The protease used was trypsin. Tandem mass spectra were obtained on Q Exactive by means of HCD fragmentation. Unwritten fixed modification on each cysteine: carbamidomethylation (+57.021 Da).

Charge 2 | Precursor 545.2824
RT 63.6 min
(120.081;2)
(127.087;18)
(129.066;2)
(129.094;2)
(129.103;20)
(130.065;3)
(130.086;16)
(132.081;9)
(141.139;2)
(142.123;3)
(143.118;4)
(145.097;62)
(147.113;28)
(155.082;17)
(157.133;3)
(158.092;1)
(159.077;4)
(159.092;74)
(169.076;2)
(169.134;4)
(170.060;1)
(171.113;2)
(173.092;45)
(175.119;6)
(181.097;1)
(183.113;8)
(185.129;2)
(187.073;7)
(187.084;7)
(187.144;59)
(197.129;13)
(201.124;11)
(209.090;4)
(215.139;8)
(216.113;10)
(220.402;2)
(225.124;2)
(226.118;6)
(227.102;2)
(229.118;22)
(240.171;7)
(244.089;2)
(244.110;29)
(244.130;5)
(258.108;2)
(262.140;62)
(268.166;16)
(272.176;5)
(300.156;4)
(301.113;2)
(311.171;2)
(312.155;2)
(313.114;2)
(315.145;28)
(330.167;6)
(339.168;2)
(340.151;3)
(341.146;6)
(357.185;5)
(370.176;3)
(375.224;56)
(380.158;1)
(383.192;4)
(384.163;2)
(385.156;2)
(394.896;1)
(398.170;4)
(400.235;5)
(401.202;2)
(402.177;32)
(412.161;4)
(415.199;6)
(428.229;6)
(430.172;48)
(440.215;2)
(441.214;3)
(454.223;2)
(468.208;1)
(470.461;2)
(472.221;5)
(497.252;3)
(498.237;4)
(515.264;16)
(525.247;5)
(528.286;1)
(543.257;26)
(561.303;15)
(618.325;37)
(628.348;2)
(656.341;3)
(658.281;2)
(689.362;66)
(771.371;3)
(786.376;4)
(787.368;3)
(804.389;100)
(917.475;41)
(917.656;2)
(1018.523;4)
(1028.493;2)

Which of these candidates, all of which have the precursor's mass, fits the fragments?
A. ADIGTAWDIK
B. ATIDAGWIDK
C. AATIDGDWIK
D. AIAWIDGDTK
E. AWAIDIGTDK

Option B: ATIDAGWIDK.

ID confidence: secure
Fragment ions:
129.066,internal-AG
129.103,y1-H2O
130.086,y1-NH3
145.097,a2
147.113,y1
155.082,b2-H2O
159.077,internal-DA-CO
159.092,W immonium
173.092,b2
187.073,internal-DA
187.144,internal-TI-CO
197.129,internal-TI-H2O
201.124,internal-ID-CO
215.139,internal-TI
216.113,internal-GW-CO
229.118,internal-ID
244.110,internal-GW
244.130,y2-H2O
262.140,y2
268.166,b3-H2O
300.156,internal-IDA
312.155,internal-TID-H2O
315.145,internal-AGW
330.167,internal-TID
375.224,y3
383.192,b4-H2O
401.202,b4
415.199,internal-WID
428.229,internal-AGWI
430.172,internal-DAGW
472.221,internal-GWID
561.303,y4
618.325,y5
689.362,y6
786.376,y7-H2O
787.368,y7-NH3
804.389,y7
917.475,y8
1018.523,y9